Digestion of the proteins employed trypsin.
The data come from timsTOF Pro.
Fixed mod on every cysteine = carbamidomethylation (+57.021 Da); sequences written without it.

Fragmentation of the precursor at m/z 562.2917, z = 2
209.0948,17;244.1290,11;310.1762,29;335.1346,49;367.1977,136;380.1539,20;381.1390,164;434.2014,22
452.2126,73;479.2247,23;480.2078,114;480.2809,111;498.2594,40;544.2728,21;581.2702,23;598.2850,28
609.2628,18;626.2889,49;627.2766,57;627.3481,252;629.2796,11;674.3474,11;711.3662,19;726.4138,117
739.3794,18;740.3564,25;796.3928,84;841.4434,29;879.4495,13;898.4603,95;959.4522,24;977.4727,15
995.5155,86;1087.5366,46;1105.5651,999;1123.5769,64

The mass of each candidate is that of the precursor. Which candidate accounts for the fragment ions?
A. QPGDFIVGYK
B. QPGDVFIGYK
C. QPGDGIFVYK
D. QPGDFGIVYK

QPGDVFIGYK, candidate B. Count the b and y ions that match: 8 for A, 10 for B, 7 for C and 7 for D.

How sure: almost certain
Fragment matches: 627.3481 y5 | 381.1390 b4-NH3 | 367.1977 y3 | 726.4138 y6 | 480.2078 b5-NH3 | 480.2809 y4 | 898.4603 y8 | 995.5155 y9 | 796.3928 b8-H2O | 1123.5769 parent | 627.2766 b6-NH3 | 626.2889 b6-H2O | 498.2594 y9++ | 310.1762 y2 | 841.4434 y7 | 740.3564 b7-NH3 | 959.4522 b9-H2O | 479.2247 b5-H2O | 380.1539 b4-H2O | 739.3794 b7-H2O | 209.0948 b2-NH3 | 977.4727 b9